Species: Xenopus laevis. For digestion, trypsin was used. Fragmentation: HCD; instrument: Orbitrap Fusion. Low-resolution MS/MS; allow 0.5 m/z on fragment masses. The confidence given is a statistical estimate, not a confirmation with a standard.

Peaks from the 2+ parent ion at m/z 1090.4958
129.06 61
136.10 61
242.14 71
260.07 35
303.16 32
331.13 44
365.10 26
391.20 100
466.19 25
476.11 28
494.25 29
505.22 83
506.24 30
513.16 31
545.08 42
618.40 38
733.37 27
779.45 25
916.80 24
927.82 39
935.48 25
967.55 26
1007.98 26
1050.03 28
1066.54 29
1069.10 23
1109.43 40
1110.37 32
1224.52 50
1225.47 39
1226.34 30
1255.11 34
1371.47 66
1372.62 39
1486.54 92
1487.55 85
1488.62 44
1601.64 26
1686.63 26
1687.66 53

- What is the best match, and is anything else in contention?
  TTGAYSIDFDNFDDINPFK
Probability: 0.99

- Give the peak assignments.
  129.06 is y1-H2O; 136.10 is immonium Y; 242.14 is b3-H2O; 260.07 is b3; 303.16 is a4; 331.13 is b4; 391.20 is y3; 466.19 is a5; 476.11 is b5-H2O; 494.25 is b5; 505.22 is y4; 506.24 is y4 M+1; 618.40 is y5; 733.37 is y6; 1109.43 is y9; 1110.37 is y9 M+1; 1224.52 is y10; 1225.47 is y10 M+1; 1371.47 is y11; 1372.62 is y11 M+1; 1486.54 is y12; 1487.55 is y12 M+1; 1686.63 is y14

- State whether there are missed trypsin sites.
  It has none.

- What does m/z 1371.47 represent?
  At m/z 1371.47 the ion is y11, which denotes the last 11 residues (FDNFDDINPFK), charge 1+.